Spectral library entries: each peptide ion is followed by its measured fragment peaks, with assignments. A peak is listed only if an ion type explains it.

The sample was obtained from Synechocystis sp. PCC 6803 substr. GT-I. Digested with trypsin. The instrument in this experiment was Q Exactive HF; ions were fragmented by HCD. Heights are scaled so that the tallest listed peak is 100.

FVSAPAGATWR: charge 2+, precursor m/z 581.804
120.081	87	F immonium
131.082	2	internal SA-CO
141.102	4	internal AP-CO
159.077	3	internal SA
169.097	6	internal AP
175.119	7	y1
187.108	3	internal VS
219.149	100	a2
240.134	3	internal APA
247.144	36	b2
258.145	2	internal VSA
316.166	23	b3-H2O
334.176	17	b3
379.701	36	y7++
387.203	8	b4-H2O
415.219	1	y8++
533.283	2	y4
590.305	10	y5
661.341	10	y6
740.381	2	y7-H2O
741.368	5	y7-NH3
758.395	98	y7
829.431	13	y8
898.451	2	y9-H2O
916.464	98	y9
1015.530	3	y10
Match confidence: confident